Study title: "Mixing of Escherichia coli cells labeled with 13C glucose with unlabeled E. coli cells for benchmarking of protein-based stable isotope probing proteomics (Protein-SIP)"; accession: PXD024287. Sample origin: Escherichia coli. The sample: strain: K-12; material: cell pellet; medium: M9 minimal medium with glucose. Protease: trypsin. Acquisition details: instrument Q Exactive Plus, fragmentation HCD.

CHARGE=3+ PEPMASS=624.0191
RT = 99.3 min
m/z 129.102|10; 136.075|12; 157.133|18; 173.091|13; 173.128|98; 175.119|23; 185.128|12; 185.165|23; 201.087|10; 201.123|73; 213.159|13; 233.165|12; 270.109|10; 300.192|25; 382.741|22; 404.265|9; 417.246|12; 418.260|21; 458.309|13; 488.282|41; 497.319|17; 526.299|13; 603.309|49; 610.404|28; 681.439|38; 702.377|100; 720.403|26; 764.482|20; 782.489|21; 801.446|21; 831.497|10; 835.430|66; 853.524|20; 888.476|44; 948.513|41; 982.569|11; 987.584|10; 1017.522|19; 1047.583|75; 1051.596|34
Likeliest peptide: RLGVALATAESVVDAIER
Certainty: 99%
Next best: -
Modifications: none
Calculated mass: 1869.0320 Da
Mass error: +1.9 ppm
Bond coverage: 12 of 17
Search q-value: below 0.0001
Protein match: Formate-dependent phosphoribosylglycinamide formyltransferase (purT, Q8XCJ9)
Location: 363-380
Organism: Escherichia coli
Measured neutral mass: 1869.035 Da
Peak identities:
m/z 129.102|10 ?; 136.075|12 ?; 157.133|18 int AL-CO; 173.091|13 int AT; 173.128|98 ?; 175.119|23 y1; 185.128|12 int AL; 185.165|23 ?; 201.087|10 int AE; 201.123|73 ?; 213.159|13 ?; 233.165|12 ?; 270.109|10 ?; 300.192|25 ?; 382.741|22 b8-H2O++; 404.265|9 ?; 417.246|12 y3; 418.260|21 b9-H2O++; 458.309|13 ?; 488.282|41 y4; 497.319|17 b5; 526.299|13 b11-H2O++; 603.309|49 y5; 610.404|28 b6; 681.439|38 b7; 702.377|100 y6; 720.403|26 ?; 764.482|20 b8-H2O; 782.489|21 b8; 801.446|21 y7; 831.497|10 ?; 835.430|66 ?; 853.524|20 b9; 888.476|44 y8; 948.513|41 ?; 982.569|11 b10; 987.584|10 ?; 1017.522|19 y9; 1047.583|75 ?; 1051.596|34 b11-H2O